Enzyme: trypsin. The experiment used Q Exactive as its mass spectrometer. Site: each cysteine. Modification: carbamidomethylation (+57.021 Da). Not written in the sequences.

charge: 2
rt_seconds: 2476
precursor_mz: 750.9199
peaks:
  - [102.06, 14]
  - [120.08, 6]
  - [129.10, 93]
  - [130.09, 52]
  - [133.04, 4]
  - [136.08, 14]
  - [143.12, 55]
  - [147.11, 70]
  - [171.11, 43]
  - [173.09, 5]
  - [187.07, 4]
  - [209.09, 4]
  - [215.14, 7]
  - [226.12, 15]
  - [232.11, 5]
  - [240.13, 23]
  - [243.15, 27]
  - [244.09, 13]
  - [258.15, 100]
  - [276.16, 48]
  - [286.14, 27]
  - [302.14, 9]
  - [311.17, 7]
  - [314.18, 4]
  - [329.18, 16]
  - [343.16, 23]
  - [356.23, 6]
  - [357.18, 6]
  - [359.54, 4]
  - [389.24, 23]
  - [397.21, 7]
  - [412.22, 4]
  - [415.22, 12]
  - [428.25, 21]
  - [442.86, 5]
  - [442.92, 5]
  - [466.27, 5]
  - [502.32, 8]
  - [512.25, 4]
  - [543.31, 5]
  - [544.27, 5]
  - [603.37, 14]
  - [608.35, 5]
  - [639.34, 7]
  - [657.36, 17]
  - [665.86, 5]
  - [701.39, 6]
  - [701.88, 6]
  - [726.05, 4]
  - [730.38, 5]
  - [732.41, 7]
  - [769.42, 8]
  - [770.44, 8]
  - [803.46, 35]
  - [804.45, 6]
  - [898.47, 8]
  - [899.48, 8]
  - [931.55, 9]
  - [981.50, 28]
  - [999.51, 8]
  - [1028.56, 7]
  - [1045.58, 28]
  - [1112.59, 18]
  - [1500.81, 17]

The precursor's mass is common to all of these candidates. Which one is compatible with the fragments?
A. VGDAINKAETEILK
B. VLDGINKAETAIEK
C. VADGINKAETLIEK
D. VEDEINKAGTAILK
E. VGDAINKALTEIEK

VADGINKAETLIEK, choice C. b and y ions matched: 13 for A, 5 for B, 20 for C, 2 for D and 12 for E.

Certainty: 99%
Ion assignments: 258.15 (a3); 129.10 (y1-H2O); 147.11 (y1); 143.12 (a2); 130.09 (y1-NH3); 276.16 (y2); 171.11 (b2); 803.46 (y7); 981.50 (b10-H2O); 1045.58 (y9); 243.15 (internal-NK); 286.14 (b3); 389.24 (y3); 343.16 (b4); 1112.59 (b11); 657.36 (y12-NH3++); 329.18 (internal-KAE); 102.06 (Imm-E); 603.37 (y5); 244.09 (internal-ADG); 415.22 (internal-AETL); 931.55 (y8); 302.14 (internal-AET); 899.48 (b9 13C); 999.51 (b10); 769.42 (b8); 502.32 (y4); 898.47 (b9); 732.41 (y6); 215.14 (internal-TL); 1028.56 (y9-NH3); 311.17 (internal-KAE-H2O); 356.23 (internal-INK); 357.18 (internal-ADGI); 701.39 (y13++); 665.86 (y12++); 466.27 (y8++); 608.35 (y11++); 187.07 (internal-AD); 314.18 (internal-NKA)